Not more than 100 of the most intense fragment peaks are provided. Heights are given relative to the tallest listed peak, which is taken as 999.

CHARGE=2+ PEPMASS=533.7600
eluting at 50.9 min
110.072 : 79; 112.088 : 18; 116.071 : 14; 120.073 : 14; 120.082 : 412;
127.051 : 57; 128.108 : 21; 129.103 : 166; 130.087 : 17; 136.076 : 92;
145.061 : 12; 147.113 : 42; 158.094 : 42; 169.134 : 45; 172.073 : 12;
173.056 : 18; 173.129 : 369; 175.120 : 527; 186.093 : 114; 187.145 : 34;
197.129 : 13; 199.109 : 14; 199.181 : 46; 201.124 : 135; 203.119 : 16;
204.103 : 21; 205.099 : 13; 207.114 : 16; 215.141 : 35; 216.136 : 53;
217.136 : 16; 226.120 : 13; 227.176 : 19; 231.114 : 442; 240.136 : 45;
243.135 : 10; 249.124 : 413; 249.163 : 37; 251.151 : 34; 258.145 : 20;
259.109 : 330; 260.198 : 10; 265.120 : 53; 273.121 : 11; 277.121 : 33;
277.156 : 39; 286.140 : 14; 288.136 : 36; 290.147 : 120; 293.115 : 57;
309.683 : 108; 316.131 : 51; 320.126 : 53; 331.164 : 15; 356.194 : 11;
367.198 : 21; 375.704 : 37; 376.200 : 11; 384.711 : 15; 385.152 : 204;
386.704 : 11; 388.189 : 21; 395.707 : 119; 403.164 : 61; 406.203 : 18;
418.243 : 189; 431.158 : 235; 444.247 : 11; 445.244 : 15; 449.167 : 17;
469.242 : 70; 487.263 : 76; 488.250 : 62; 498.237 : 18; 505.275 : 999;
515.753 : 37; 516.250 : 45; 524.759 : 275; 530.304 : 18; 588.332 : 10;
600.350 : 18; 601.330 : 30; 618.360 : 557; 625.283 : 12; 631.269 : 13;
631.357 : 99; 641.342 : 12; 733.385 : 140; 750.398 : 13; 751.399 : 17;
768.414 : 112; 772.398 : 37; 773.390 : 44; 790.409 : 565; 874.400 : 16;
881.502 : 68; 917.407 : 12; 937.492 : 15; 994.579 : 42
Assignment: EFGDISKDR
Probability: 90%
Runners-up: none
Calculated mass: 1065.5091 Da
Precursor mass error: -3.4 ppm
Bonds covered: 8 of 8
Taxon: Homo sapiens
Stretches of unproven order: none
Matched peaks: 505.275 y4 | 790.409 y7 | 618.360 y5 | 175.120 y1 | 249.124 a2 | 120.082 Imm-F | 173.129 int. IS-28 | 259.109 b2-18 | 524.759 p-18(2+) | 431.158 b4-18 | 418.243 y3 | 733.385 y6 | 201.124 int. IS | 290.147 y2 | 395.707 y7(2+) | 309.683 y5(2+) | 487.263 y4-18 | 469.242 y8(2+) | 488.250 y4-17 | 320.126 int. FGD | 216.136 int. SK | 316.131 b3-18 | 773.390 y7-17 | 158.094 y1-17 | 772.398 y7-18 | 277.121 b2 | 601.330 y5-17 | 367.198 y6(2+) | 600.350 y5-18 | 173.056 int. GD | 112.088 Imm-R-17 | 449.167 b4 | 874.400 b8-18 | 331.164 int. SKD | 286.140 int. GDI | 631.269 b6-18 | 205.099 int. FG | 145.061 int. GD-28 | 444.247 int. DISK | 273.121 y2-17 | 386.704 y7-18(2+)

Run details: Species sampled: Homo sapiens. Ions fragmented via HCD.